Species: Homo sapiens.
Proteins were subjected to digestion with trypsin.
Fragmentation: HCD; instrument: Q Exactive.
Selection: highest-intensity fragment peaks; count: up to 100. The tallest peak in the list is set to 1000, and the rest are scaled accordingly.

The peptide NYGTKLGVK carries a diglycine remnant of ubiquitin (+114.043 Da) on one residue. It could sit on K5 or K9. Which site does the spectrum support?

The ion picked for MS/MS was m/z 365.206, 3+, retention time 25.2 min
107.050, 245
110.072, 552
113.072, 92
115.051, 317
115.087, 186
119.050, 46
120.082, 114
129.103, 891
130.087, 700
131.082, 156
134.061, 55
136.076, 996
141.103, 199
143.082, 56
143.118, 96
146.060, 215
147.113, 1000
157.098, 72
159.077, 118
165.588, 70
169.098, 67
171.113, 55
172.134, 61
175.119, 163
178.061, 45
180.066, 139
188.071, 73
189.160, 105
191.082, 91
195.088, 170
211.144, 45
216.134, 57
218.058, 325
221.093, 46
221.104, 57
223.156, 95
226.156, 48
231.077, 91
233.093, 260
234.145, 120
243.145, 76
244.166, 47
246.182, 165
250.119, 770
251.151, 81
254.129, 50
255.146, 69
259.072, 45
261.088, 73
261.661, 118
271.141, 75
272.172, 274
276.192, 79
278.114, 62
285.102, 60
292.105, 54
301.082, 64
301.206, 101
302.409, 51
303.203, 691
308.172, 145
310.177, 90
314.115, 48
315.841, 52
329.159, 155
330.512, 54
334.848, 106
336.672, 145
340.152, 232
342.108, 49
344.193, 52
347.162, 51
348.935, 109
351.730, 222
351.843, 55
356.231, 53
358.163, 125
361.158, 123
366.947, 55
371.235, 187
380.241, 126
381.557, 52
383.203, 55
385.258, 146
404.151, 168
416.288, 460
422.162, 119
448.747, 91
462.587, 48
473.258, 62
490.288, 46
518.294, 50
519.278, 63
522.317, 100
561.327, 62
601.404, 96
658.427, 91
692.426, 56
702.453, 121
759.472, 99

Ion evidence (y1 at 147.113, y3 at 303.203 and y4 at 416.288) fits K5, not K9. The site is K5, that is, NYGTK[GG]LGVK.

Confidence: confident
Matched peaks:
ion	m/z
y1	147.11
y2	246.18
y3	303.20
y4	416.29
y5	658.43
y6	759.47
y6++	380.24
y8++	490.29
b2	278.11
y1-H2O	129.10
y1-NH3	130.09
y6-H2O++	371.24
b2-NH3	261.09
a2	250.12
immonium Y	136.08